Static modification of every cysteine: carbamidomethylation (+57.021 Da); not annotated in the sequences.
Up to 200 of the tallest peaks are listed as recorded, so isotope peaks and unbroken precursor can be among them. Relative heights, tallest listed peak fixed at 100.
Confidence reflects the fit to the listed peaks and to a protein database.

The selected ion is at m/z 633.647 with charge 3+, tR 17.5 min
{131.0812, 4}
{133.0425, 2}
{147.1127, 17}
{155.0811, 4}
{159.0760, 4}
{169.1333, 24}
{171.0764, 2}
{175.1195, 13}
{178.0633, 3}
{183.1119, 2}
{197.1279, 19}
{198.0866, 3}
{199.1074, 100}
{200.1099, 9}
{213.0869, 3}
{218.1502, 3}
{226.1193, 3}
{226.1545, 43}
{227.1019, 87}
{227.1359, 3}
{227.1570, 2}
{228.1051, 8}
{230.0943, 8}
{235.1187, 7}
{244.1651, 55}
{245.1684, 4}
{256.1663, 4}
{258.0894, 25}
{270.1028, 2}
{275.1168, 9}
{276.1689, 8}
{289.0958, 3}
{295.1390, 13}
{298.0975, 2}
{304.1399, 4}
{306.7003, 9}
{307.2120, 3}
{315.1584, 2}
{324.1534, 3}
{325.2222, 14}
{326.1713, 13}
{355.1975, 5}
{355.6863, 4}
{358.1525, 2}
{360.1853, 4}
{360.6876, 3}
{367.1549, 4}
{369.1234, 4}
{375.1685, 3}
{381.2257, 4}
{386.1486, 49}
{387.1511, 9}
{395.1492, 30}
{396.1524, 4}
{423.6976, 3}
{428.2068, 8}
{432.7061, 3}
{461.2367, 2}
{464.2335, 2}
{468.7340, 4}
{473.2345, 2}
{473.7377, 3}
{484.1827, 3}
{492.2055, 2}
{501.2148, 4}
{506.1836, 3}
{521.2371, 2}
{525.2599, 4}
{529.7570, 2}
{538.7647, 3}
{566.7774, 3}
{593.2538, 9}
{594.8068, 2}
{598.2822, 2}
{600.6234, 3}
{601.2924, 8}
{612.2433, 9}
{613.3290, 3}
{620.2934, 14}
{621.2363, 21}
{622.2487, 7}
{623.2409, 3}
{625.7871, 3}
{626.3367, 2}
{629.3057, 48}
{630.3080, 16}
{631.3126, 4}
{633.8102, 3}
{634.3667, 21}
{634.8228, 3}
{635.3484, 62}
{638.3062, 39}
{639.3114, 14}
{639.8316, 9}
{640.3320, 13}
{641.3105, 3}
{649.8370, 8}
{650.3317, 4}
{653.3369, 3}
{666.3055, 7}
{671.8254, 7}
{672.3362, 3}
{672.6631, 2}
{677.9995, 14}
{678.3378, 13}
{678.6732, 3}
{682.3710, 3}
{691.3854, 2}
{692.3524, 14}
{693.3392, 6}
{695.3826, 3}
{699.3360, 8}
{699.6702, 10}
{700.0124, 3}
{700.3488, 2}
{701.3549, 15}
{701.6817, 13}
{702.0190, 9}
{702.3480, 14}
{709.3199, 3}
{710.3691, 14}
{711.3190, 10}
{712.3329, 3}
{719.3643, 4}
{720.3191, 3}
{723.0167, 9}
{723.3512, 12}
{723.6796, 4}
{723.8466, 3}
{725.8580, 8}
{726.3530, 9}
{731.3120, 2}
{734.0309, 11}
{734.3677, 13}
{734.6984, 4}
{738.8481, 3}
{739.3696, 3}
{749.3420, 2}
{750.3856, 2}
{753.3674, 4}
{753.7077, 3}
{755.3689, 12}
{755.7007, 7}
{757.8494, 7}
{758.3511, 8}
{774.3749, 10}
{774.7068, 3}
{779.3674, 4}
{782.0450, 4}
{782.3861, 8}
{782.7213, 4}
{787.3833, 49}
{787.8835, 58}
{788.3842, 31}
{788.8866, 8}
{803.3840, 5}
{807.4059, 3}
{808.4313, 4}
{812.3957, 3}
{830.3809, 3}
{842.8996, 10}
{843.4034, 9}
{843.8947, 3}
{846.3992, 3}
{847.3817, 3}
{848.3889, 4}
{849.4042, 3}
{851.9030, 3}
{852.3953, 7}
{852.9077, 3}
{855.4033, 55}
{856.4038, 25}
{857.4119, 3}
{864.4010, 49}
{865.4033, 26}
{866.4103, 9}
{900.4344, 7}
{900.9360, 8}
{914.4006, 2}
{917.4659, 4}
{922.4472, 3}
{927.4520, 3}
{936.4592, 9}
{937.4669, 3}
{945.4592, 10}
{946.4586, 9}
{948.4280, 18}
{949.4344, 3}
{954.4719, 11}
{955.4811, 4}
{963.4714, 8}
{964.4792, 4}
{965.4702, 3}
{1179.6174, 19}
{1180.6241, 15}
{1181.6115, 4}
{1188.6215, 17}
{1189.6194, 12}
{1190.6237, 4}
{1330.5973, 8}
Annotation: y1 +K 147.11 | y2 +P 244.17 | y5 +PCQ 629.31 | y5++ 315.16 | y6 +E 758.35 | y7 +P 855.40 | y7++ 428.21 | y8 +V 954.47 | y10 +PK 1179.62 | y13++ +PCH 787.38 | y13+++ 525.26 | y14++ +E 851.90 | y15++ +P 900.43 | y15+++ 600.62 | b2 +VP 197.13 | b3 +E 326.17 | b6 +PCH 720.32 | b8 +PK 945.46 | b8++ 473.23 | y2-H2O 226.15 | y2-NH3 227.14 | y3-NH3 355.20 | y8-H2O 936.46 | y8-H2O++ 468.73 | y11-H2O++ 649.84 | y14-H2O++ 842.90 | b8-H2O 927.45 | b8-H2O++ 464.23 | a2 169.13 | a8 917.47 | PEP internal 324.15 | PKV internal 325.22 | PCQ internal 386.15 | PCH internal 395.15 | PEPC internal 484.18 | PCHP internal 492.21 | PEPCQ internal 612.24 | PCHPK internal 620.29 | PCHPKV internal 719.36 | C(cam) immonium 133.04 | y2-H2O isotope 227.16 | y2 isotope 245.17 | PCQ internal isotope 387.15 | PCH internal isotope 396.15 | b8++ isotope 473.74 | y5 isotope 630.31 | y5 2nd isotope 631.31 | y13++ isotope 787.88 | y13++ 2nd isotope 788.38 | y13++ 3rd isotope 788.89 | y14-H2O++ isotope 843.40 | y7 isotope 856.40 | y7 2nd isotope 857.41 | y15++ isotope 900.94 | y8-H2O isotope 937.47 | b8 isotope 946.46 | y8 isotope 955.48 | y10 isotope 1180.62
First choice: VPEPCHPKVPEPCQPK (leaning, 75%) / VPEPCQPKVPEPCHPK (doubtful, 10%)
The evidence is split between these peptides.
Precursor neutral mass: 1897.919 Da

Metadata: Species of origin: Homo sapiens. Sample conditions: material: lung tissue; clinical group: lung squamous cell carcinoma tumor; method: label-free LC-MS/MS, Q Exactive, basic reversed-phase fractionation; fraction: bRPLC fraction 07. Proteins were proteolysed with trypsin. Spectra were acquired by HCD fragmentation.